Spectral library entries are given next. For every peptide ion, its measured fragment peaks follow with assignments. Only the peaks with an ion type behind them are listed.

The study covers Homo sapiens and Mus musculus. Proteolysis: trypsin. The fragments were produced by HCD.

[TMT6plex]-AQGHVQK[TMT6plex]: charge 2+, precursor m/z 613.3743
110.071 52 imm. H
195.088 44 int. GH
230.170 999 intact tag
273.212 181 a1
301.207 344 b1
323.146 30 int. QGH
376.276 367 y1
401.272 106 a2
422.216 53 int. QGHV
429.265 257 b2
458.288 38 a3
486.288 191 b3
487.303 93 y2-NH3
504.333 531 y2
595.351 249 a4
603.401 331 y3
604.860 99 precursor-NH3++
623.345 465 b4
694.419 105 a5
722.413 261 b5
740.457 131 y4
797.478 207 y5
850.467 144 b6
908.510 79 y6-NH3
925.535 127 y6
Estimated confidence: 0.99